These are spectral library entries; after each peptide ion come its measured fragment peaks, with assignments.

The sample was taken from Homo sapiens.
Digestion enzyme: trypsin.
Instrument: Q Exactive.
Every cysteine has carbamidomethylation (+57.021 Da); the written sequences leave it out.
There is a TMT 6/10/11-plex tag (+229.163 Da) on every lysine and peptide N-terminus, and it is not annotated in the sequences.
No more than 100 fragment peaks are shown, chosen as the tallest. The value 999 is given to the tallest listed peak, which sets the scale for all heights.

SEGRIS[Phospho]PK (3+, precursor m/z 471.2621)
- (112.09 175) R-NH3 immonium
- (113.07 40)
- (115.09 228)
- (140.08 38)
- (167.08 91)
- (172.11 36)
- (175.12 130)
- (175.16 60)
- (176.16 98)
- (188.16 158)
- (195.08 39)
- (197.10 82)
- (230.17 999) whole tag
- (237.17 56) y_2²⁺
- (248.18 64)
- (252.17 47)
- (289.21 46) a_1
- (308.13 51)
- (308.68 43)
- (313.24 40)
- (315.20 49)
- (316.19 147)
- (317.20 192) b_1
- (329.69 38)
- (330.19 958) b_4²⁺
- (343.21 32)
- (356.71 100)
- (372.73 182)
- (376.28 538) y_1
- (386.26 47)
- (386.73 41) b_5²⁺
- (396.24 42)
- (416.25 85)
- (418.25 132) a_2
- (421.24 652) b_6-H3PO4²⁺
- (423.27 45)
- (429.27 53)
- (430.24 146)
- (432.93 37)
- (434.78 135) y_6-H3PO4²⁺
- (438.27 41)
- (438.60 464) prec-H3PO4³⁺
- (443.79 66)
- (444.61 333)
- (446.24 379) b_2
- (447.25 79)
- (447.75 35)
- (473.33 861) y_2
- (478.28 31)
- (478.77 160)
- (485.26 54) b_3-H2O
- (487.78 74)
- (499.30 49) y_7-H3PO4²⁺
- (501.24 37)
- (502.24 61)
- (502.28 114)
- (503.27 257) b_3
- (504.30 45)
- (514.32 32)
- (520.29 410)
- (540.33 54)
- (542.31 32)
- (542.35 126) y_3-H3PO4
- (542.82 127)
- (552.33 82)
- (555.83 55)
- (560.36 75)
- (561.32 40)
- (564.84 33)
- (569.83 153)
- (570.34 199)
- (578.34 424)
- (578.84 501)
- (586.33 34)
- (587.34 224)
- (587.84 332)
- (614.35 183)
- (617.34 130)
- (642.34 423) b_4-NH3
- (643.34 56)
- (655.43 118) y_4-H3PO4
- (665.42 41)
- (683.35 66)
- (684.35 121)
- (711.43 34)
- (727.43 39)
- (755.43 66) b_5-NH3
- (799.41 33)
- (824.45 58)
- (841.47 32) b_6-H3PO4
- (842.46 38)
- (926.51 37)
- (927.50 38)
- (980.52 56)
- (982.52 52)
- (997.54 157)
- (999.54 194)
- (1001.54 101)
- (1015.55 57)
- (1017.55 53)
Assignment confidence: secure, 99%

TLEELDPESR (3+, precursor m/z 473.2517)
- (110.07 148)
- (112.09 73) R-NH3 immonium
- (115.09 97)
- (116.07 101)
- (119.05 47)
- (120.08 340)
- (123.08 61)
- (133.03 75)
- (136.08 309)
- (150.06 72)
- (155.12 45)
- (158.09 241) y_1-NH3
- (158.12 173)
- (159.13 44)
- (168.10 69)
- (169.09 54)
- (170.08 63)
- (172.10 131)
- (175.11 70)
- (175.12 745) y_1
- (175.16 77)
- (176.16 118)
- (183.11 122)
- (184.10 152)
- (185.09 48)
- (185.16 100)
- (186.11 398)
- (188.16 81)
- (190.65 43)
- (197.13 79)
- (198.08 201)
- (199.11 176)
- (200.09 87)
- (201.12 175)
- (210.02 65)
- (211.11 89)
- (213.09 55)
- (214.11 131)
- (227.10 105)
- (229.12 70)
- (230.17 812) whole tag
- (241.08 80)
- (244.63 97) y_4²⁺
- (245.12 86) y_2-NH3
- (247.13 65)
- (248.18 50)
- (262.15 770) y_2
- (272.14 99)
- (287.19 61)
- (288.20 41)
- (299.19 42)
- (303.22 113) a_1
- (308.16 42)
- (312.18 62)
- (313.24 43)
- (314.13 71) internal PES
- (317.20 74)
- (331.22 504) b_1
- (343.25 143)
- (359.21 98)
- (373.18 88) y_3-H2O
- (376.27 999)
- (386.26 66)
- (391.19 225) y_3
- (416.31 87) a_2
- (426.29 56) b_2-H2O
- (444.30 457) b_2
- (456.34 52)
- (458.28 49)
- (470.23 86) y_4-H2O
- (471.22 147) y_4-NH3
- (475.27 41)
- (486.32 52)
- (487.31 98)
- (488.24 923) y_4
- (489.36 254)
- (503.27 233)
- (504.33 234)
- (505.31 41)
- (506.32 42)
- (536.31 52)
- (545.35 181) a_3
- (573.34 786) b_3
- (579.75 41)
- (585.38 63)
- (586.34 65)
- (600.39 47)
- (603.27 92) y_5
- (603.40 50)
- (618.40 55)
- (638.33 195)
- (666.33 191)
- (674.39 248) a_4
- (675.32 76)
- (699.42 65)
- (702.38 579) b_4
- (716.45 54)
- (717.43 42)
- (1039.57 50)
- (1164.67 51)
Assignment confidence: secure, 99%

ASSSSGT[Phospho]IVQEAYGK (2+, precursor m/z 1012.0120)
- (110.07 71)
- (115.21 17)
- (125.04 19)
- (132.52 17)
- (136.08 42) Y immonium
- (147.18 20)
- (151.15 20)
- (157.68 19)
- (169.13 29)
- (171.43 19)
- (173.91 22)
- (175.12 52)
- (175.16 39)
- (176.16 119)
- (188.16 202)
- (228.13 22) internal VQ
- (229.17 40)
- (230.17 999) whole tag
- (241.08 20)
- (248.18 252)
- (258.11 29) internal QE
- (268.14 18)
- (273.21 185) a_1
- (276.17 26)
- (288.20 27)
- (301.21 249) b_1
- (313.24 23)
- (360.24 54) a_2
- (370.23 26) b_2-H2O
- (373.35 21)
- (376.27 215) y_1
- (382.21 29)
- (388.24 183) b_2
- (410.20 27)
- (433.30 303) y_2
- (447.27 93) a_3
- (457.26 49) b_3-H2O
- (473.33 26)
- (475.27 147) b_3
- (494.11 21)
- (509.27 29)
- (534.31 43) a_4
- (556.01 23)
- (562.30 57) b_4
- (596.36 227) y_3
- (613.31 41)
- (631.32 166) b_5-H2O
- (649.33 39) b_5
- (667.40 193) y_4
- (706.35 27) b_6
- (753.37 26)
- (761.40 33)
- (769.37 26)
- (771.38 81)
- (789.39 77) b_7-H3PO4
- (796.44 97) y_5
- (807.40 96)
- (856.47 47)
- (869.35 26) b_7-H2O
- (884.47 67)
- (902.48 72) b_8-H3PO4
- (907.47 37) y_6-NH3
- (920.49 63)
- (924.49 66) y_6
- (925.50 90)
- (945.51 28)
- (948.51 28)
- (954.52 142)
- (963.52 103)
- (971.53 38)
- (972.53 112)
- (983.54 38)
- (1001.54 32) b_9-H3PO4
- (1002.55 34) b_9-H3PO4 isotope
- (1005.55 30) y_7-H2O
- (1020.56 30)
- (1023.56 99) y_7
- (1146.48 27)
- (1259.64 43)
- (1277.67 28)
- (1432.77 27)
- (1749.90 31)
- (1750.89 39)
- (1767.91 30)
- (1786.90 29)
- (1992.77 22)
Assignment confidence: secure, 98%